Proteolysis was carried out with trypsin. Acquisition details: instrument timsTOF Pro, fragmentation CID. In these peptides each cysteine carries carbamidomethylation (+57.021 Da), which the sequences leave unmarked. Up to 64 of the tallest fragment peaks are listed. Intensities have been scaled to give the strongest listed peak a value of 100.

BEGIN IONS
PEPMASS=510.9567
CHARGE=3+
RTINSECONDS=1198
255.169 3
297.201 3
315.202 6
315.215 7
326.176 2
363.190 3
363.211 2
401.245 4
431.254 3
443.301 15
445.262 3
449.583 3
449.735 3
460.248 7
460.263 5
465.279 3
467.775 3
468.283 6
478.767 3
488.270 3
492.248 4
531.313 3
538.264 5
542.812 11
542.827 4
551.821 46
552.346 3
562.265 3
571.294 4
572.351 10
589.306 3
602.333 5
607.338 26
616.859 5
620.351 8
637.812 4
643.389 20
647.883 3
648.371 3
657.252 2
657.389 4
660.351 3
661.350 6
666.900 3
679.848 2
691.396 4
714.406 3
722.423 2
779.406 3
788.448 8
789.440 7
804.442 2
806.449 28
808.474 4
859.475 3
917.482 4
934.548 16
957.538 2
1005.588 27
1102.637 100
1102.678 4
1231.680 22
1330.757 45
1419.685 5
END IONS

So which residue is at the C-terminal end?
Lysine (K)

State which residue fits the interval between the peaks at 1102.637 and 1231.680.
Gap 129.043: glutamate (E), residue mass 129.043.

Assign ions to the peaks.
1102.637 → y10
551.821 → y10(2+)
1330.757 → y12
806.449 → y7
1005.588 → y9
607.338 → y11-H2O(2+)
1231.680 → y11
643.389 → y6
934.548 → y8
443.301 → y4
542.812 → y10-H2O(2+)
572.351 → y5
788.448 → y7-H2O
315.202 → y3
460.263 → int(PAKY)
492.248 → int(KYAE)
648.371 → b12-H2O(2+)
467.775 → y8(2+)
722.423 → y13(2+)
363.211 → b7(2+)
326.176 → int(VEP)

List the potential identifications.
  SIVEPAKYAEKPAK, almost certain, 99%

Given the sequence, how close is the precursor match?
The mass error is +1.9 ppm, as the calculated m/z is 510.9557.

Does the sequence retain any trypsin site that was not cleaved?
The chain stayed uncut after K7, which makes 1.

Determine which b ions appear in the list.
b7.

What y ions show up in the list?
y3, y4, y5, y6, y7, y8, y9, y10, y11, y12 and y13.